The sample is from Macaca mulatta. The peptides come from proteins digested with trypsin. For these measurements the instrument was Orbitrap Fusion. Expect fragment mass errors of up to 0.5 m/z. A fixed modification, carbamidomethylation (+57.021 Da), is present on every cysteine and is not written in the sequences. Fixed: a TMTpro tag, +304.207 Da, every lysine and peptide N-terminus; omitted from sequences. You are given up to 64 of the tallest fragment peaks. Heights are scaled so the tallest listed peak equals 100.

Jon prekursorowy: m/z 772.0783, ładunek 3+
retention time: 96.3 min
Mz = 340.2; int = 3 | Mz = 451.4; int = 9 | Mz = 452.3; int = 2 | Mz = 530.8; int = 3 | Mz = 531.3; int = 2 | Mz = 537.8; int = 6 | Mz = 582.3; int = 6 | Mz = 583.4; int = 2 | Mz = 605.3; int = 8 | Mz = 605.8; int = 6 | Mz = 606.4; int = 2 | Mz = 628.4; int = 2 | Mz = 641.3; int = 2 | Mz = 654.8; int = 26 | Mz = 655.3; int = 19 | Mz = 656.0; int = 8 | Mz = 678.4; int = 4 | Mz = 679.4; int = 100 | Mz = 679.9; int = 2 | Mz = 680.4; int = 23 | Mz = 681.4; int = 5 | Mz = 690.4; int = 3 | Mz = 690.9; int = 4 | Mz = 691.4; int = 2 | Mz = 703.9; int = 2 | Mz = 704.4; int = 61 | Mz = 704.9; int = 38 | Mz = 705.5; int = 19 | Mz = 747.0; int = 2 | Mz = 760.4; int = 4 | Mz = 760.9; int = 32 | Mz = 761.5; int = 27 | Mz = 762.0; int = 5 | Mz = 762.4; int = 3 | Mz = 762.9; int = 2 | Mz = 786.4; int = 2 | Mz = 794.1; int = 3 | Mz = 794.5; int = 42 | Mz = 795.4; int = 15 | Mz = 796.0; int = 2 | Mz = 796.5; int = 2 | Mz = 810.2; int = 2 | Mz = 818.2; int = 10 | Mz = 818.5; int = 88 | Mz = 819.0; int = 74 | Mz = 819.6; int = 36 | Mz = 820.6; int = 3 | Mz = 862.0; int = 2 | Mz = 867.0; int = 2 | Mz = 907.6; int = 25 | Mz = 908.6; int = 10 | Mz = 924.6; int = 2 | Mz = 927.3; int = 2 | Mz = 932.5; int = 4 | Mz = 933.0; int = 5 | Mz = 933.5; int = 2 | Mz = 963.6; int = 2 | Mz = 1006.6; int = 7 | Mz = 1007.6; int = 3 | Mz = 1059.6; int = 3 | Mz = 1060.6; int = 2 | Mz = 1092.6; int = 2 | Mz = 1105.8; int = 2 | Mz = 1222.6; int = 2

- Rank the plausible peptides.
  - AHFDTWM(ox)VVLDPMK (prob. 98%)

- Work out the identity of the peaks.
  y1 (451.4), y1 isotope (452.3), y2 (582.3), y2 isotope (583.4), b7++ (605.3), b8++ (654.8), y3 (679.4), b9++ (704.4), b10++ (760.9), y4 (794.5), y4 isotope (795.4), b11++ (818.5), b12++ (867.0), y5 (907.6), y5 isotope (908.6), b13++ (932.5), y6 (1006.6), y6 isotope (1007.6), y7 (1105.8)

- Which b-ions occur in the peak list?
  b7, b8, b9, b10, b11, b12 and b13.

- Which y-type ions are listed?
  y1, y2, y3, y4, y5, y6 and y7.

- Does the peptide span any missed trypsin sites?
  Count: 0.